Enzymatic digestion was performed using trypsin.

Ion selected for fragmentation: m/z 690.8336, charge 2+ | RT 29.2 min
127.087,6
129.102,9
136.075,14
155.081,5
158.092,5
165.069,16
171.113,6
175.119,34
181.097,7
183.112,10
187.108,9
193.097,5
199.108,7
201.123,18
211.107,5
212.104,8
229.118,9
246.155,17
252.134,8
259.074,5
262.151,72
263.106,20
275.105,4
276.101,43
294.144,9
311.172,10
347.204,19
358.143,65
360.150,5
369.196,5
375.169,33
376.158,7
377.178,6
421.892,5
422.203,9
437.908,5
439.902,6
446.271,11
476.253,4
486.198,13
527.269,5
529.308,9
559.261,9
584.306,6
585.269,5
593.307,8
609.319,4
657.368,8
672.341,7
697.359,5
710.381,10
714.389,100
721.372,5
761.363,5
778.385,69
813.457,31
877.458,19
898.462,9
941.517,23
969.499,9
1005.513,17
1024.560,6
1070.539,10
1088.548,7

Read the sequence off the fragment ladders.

The precursor has m/z 690.8336 and charge 2+, which gives a neutral mass of 1379.653 Da.

The y ladder begins at 19.018 (water plus a proton) and is read from the C-terminus:
y1 175.119: +156.101 = R
y2 246.155: +71.036 = A
y3 347.204: +101.049 = T
y4 446.271: +99.067 = V
y5 593.307: +147.036 = M(+15.99)
y6 721.372: +128.065 = Q
y7 778.385: +57.013 = G
y8 877.458: +99.073 = V
y9 1005.513: +128.055 = Q
Last y ion to whole peptide (MH+): 375.15 = residues left unassigned

b ions read from the N-terminal end; the starting point is a proton (1.007):
b2 229.118: +228.111 = a gap (could be D + L/I, or E + V, or M + P, in either order)
b3 376.158: +147.040 = M(+15.99)

That gives {228.111}M(ox)QVGQM(ox)VTAR; these steps do not settle the rest.

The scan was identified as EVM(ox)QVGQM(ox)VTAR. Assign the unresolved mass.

Gap 228.111 -> EV (228.111)
Its calculated mass is 1379.654 Da, and the precursor gives 1379.653.

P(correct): 99%
Fragment matches:
175.119	y1
246.155	y2
347.204	y3
446.271	y4
593.307	y5
721.372	y6
778.385	y7
877.458	y8
1005.513	y9
229.118	b2
376.158	b3
158.092	y1-NH3
529.308	y5-CH4SO
657.368	y6-CH4SO
714.389	y7-CH4SO
761.363	y7-NH3
813.457	y8-CH4SO
941.517	y9-CH4SO
1088.548	y10-CH4SO
211.107	b2-H2O
358.143	b3-H2O
486.198	b4-H2O
585.269	b5-H2O
201.123	a2
375.169	int(VM(ox)Q)